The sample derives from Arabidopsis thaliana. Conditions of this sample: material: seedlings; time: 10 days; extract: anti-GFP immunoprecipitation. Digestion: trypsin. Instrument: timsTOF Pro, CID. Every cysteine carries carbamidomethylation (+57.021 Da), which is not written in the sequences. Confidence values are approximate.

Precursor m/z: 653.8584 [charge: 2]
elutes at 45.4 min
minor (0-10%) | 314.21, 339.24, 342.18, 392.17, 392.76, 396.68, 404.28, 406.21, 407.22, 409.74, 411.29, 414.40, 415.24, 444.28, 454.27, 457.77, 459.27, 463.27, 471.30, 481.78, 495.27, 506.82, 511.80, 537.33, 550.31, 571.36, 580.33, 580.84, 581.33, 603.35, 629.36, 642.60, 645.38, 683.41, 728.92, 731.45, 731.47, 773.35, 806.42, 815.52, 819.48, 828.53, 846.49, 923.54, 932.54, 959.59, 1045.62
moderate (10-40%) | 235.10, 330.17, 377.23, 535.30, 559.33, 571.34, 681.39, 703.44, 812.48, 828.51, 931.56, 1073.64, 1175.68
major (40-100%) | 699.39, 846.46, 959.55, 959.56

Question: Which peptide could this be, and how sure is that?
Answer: MPIKTQFIISE (0.99)

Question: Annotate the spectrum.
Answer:
b8: 959.55
b6: 699.39
b7: 846.46
y10: 1175.68
y2: 235.10
b5: 571.34
b6-H2O: 681.39
y3-H2O: 330.17
b3: 342.18
b10(2+) M+1: 580.84
internal-IKTQ: 471.30
b10(2+): 580.33
internal-IIS: 314.21
internal-PIK: 339.24